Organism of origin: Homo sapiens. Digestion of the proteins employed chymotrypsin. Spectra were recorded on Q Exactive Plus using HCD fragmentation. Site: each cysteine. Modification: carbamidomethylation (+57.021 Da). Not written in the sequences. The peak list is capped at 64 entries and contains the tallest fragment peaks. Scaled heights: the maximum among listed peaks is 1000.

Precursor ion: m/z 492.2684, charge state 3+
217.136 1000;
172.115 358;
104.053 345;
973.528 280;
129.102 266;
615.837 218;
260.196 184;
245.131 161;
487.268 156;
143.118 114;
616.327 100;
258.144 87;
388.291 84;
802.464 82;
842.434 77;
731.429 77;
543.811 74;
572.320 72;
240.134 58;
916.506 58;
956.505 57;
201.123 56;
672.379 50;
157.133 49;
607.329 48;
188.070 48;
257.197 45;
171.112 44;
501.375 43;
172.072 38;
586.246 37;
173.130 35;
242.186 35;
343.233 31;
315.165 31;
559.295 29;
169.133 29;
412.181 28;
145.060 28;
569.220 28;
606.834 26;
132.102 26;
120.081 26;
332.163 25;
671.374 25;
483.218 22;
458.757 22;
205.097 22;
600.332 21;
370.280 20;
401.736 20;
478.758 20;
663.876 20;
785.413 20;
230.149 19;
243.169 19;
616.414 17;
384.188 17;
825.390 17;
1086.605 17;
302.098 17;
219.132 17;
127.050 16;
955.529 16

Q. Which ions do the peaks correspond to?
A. {"132.102": "y1", "260.196": "y2", "388.291": "y3", "501.375": "y4", "731.429": "y6", "802.464": "y7", "401.736": "y7++", "916.506": "y8", "458.757": "y8++", "973.528": "y9", "487.268": "y9++", "1086.605": "y10", "543.811": "y10++", "572.320": "y11++", "615.837": "y12++", "672.379": "y13++", "245.131": "b2", "332.163": "b3", "559.295": "b6", "242.186": "y2-H2O", "243.169": "y2-NH3", "370.280": "y3-H2O", "956.505": "y9-NH3", "478.758": "y9-NH3++", "606.834": "y12-H2O++", "607.329": "y12-NH3++", "217.136": "a2", "127.050": "int SG-H2O", "143.118": "int GI-CO", "145.060": "int SG", "171.112": "int GI", "172.072": "int GN", "201.123": "int LS", "240.134": "int LSG-H2O", "257.197": "int KK", "258.144": "int LSG", "302.098": "int ADD", "315.165": "int SGIG", "104.053": "M immonium"}

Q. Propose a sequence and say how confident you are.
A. {"MLSGIGNADDLKKL": 0.99}